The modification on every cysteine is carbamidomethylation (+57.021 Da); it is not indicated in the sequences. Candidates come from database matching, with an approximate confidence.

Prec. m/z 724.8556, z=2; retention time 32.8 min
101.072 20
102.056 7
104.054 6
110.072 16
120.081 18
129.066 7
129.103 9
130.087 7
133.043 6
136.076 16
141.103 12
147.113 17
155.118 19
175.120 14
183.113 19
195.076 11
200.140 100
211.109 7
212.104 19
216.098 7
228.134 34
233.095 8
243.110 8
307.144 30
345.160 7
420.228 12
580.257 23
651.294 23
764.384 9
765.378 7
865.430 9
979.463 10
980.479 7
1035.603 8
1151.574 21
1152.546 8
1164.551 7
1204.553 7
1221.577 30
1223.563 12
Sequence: NIGGQNTLACICK
Estimated probability: 99%
Mods: only the fixed ones
Chemical formula: C58H101N19O20S2
Precursor error: +3.8 ppm
Explained intensity: 62%
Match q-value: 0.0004
Observed mass: 1447.697 Da
Termini: one end was not made by the enzyme
Order not shown by the fragments: N1-I2, G4-Q5
Peaks accounted for: {"101.07": "immonium Q", "129.10": "y1-18", "130.09": "y1-17", "133.04": "immonium C(cam)", "147.11": "y1", "200.14": "a2", "211.11": "b2-17", "216.10": "int. NT", "228.13": "b2", "243.11": "int. QN", "307.14": "y2", "345.16": "int. LAC", "420.23": "y3", "580.26": "y4", "651.29": "y5", "764.38": "y6", "865.43": "y7", "979.46": "y8", "1164.55": "y10", "1204.55": "y11-17", "1221.58": "y11"}

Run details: Digestion protease: trypsin. The peptide ions were fragmented by HCD.